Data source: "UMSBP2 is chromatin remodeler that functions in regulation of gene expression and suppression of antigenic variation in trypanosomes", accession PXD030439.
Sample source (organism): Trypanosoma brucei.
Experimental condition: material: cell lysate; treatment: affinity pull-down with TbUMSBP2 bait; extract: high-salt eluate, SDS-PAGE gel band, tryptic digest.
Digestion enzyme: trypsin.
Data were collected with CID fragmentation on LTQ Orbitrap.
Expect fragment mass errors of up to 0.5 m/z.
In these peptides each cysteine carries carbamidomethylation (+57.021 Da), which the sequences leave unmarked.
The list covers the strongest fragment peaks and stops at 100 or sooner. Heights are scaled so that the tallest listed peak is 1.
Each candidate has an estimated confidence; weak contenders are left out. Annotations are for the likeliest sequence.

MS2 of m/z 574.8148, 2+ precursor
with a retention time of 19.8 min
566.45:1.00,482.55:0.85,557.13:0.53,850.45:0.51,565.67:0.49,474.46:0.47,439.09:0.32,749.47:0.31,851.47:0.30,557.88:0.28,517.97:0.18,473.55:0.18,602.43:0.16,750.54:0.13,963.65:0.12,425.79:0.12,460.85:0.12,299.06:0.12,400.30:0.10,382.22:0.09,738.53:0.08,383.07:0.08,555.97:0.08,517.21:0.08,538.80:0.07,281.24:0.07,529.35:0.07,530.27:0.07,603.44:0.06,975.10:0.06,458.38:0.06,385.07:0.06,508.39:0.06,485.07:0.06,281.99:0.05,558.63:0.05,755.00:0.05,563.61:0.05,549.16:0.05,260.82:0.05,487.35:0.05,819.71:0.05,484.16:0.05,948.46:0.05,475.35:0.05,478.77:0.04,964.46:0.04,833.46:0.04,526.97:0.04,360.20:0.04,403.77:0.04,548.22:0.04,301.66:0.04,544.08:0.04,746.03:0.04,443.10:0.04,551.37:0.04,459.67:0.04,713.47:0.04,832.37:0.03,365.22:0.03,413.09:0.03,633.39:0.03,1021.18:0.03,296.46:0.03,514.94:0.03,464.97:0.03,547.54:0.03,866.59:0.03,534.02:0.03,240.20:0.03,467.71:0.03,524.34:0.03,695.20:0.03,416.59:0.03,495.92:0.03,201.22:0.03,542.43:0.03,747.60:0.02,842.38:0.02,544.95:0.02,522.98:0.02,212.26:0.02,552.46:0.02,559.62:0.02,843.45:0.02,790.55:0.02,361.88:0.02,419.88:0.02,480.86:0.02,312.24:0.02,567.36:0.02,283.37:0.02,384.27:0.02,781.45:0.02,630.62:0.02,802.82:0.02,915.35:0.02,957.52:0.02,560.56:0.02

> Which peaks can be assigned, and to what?
360.20 -> y3 +NAR | 474.46 -> y4 +N | 602.43 -> y5 +K | 749.47 -> y6 +F | 850.45 -> y7 +T | 425.79 -> y7++ | 963.65 -> y8 +L | 482.55 -> y8++ | 517.97 -> y9++ +A | 299.06 -> b3 +NAL | 400.30 -> b4 +T | 833.46 -> y7-NH3 | 473.55 -> y8-H2O++ | 281.24 -> b3-H2O | 382.22 -> b4-H2O | 529.35 -> b5-H2O | 957.52 -> b9-NH3 | 565.67 -> p-H2O++ | 475.35 -> y4 isotope | 603.44 -> y5 isotope | 750.54 -> y6 isotope | 851.47 -> y7 isotope | 964.46 -> y8 isotope

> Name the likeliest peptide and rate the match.
NALTFKNNAR
Estimated probability: 99%

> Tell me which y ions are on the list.
y3, y4, y5, y6, y7, y8 and y9.

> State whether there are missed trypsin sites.
After K6; 1 in total.